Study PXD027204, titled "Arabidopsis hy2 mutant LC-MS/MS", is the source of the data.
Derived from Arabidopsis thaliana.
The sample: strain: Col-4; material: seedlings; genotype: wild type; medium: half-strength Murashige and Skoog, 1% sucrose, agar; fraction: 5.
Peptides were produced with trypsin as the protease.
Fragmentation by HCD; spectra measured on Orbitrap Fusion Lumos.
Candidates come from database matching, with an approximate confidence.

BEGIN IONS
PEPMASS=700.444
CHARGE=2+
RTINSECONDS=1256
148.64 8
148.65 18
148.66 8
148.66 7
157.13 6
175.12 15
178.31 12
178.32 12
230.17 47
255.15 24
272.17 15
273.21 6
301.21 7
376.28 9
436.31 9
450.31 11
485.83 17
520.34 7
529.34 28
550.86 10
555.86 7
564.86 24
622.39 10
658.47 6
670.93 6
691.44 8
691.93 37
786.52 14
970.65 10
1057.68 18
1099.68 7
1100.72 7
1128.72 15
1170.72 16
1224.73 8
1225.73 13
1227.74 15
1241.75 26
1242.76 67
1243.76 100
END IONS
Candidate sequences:
- [+229.1629]-AK[+229.1629]QIASAPR | 0.99
Modified residues: a TMT 6/10/11-plex tag on the N-terminus and a TMT 6/10/11-plex tag on K2; Monoisotopic mass: 1398.8713 Da; Bond coverage: 8 of 8; From protein: Photosystem I iron-sulfur center (psaC, P62090); Location: 36-44
Explained peaks: 175.12 = y1, 230.17 = intact tag, 255.15 = y2-NH3, 272.17 = y2, 273.21 = a1, 301.21 = b1, 450.31 = b4++, 485.83 = b5++, 520.34 = b6-H2O++, 529.34 = b6++, 555.86 = b7-H2O++, 564.86 = b7++, 658.47 = b2, 691.44 = precursor-H2O++, 691.93 = precursor-NH3++, 786.52 = b3, 970.65 = b5, 1057.68 = b6, 1099.68 = y8, 1100.72 = a7, 1128.72 = b7